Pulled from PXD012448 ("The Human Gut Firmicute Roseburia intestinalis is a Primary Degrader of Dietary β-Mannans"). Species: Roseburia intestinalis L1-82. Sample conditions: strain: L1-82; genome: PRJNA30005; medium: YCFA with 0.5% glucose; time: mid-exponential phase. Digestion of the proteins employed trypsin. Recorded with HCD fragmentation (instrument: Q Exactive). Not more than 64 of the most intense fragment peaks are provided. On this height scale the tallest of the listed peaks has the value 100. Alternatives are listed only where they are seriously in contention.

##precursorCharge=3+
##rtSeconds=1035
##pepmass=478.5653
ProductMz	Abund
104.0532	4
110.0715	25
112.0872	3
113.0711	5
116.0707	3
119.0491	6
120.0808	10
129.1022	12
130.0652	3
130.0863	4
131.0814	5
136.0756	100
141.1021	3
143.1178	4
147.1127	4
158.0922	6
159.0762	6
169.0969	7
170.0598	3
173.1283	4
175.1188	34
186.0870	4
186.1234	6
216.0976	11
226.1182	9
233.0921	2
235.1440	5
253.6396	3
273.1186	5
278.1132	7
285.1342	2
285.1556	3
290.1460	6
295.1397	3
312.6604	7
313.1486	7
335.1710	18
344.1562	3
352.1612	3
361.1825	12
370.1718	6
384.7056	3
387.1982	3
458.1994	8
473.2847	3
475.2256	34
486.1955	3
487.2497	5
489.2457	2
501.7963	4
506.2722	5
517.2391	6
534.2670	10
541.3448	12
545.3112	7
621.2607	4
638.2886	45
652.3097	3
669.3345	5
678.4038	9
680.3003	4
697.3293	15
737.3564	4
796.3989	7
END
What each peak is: y1 +R = 175.1188, y2 +D = 290.1460, y3 +A = 361.1825, y4 +N = 475.2256, y5 +Y = 638.2886, y6 +V = 737.3564, b4 = 387.1982, b5 +F = 534.2670, b6 +Y = 697.3293, b7 +V = 796.3989, y1-NH3 = 158.0922, y2-NH3 = 273.1186, y3-NH3 = 344.1562, y4-NH3 = 458.1994, y5-NH3 = 621.2607, b3-NH3 = 313.1486, b4-NH3 = 370.1718, b5-NH3 = 517.2391, b6-NH3 = 680.3003, a5 = 506.2722, a6 = 669.3345, internal NA = 186.0870, internal GK = 186.1234, internal YN = 278.1132, immonium R-NH3 = 112.0872, immonium F = 120.0808, immonium Y = 136.0756
First choice: (cam)-SGKGFYVYNADR - 55%; SGK(cam)GFYVYNADR - 15%
These differ only in where the modification sits.